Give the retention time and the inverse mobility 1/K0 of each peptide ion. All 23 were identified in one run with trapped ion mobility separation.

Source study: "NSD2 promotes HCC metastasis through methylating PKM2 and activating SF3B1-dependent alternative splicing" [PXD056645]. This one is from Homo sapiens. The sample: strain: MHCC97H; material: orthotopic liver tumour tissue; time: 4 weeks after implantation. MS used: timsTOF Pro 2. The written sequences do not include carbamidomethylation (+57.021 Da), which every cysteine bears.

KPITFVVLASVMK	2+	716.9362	51.6	1.014
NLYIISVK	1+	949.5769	38.4	1.323
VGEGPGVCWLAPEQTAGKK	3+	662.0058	35.2	0.894
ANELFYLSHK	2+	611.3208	30.0	0.930
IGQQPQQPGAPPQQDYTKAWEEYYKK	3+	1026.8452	34.3	1.075
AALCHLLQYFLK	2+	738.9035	55.6	1.071
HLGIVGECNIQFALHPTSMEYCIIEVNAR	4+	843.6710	52.2	1.060
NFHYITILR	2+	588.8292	37.1	0.917
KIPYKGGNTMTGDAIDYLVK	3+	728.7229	36.5	0.902
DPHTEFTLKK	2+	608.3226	17.7	0.919
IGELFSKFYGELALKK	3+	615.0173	50.3	0.853
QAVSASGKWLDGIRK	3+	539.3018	26.3	0.889
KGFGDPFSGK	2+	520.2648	23.6	0.869
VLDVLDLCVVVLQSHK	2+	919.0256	56.0	1.230
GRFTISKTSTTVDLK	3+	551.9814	22.6	0.866
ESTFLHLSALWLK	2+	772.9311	54.3	1.022
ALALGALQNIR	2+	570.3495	42.4	0.936
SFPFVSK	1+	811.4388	32.9	1.277
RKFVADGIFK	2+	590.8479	24.8	0.927
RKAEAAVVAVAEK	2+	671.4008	11.7	0.986
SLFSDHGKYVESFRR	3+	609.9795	25.7	0.872
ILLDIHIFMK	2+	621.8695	53.6	0.943
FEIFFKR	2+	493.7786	39.5	0.830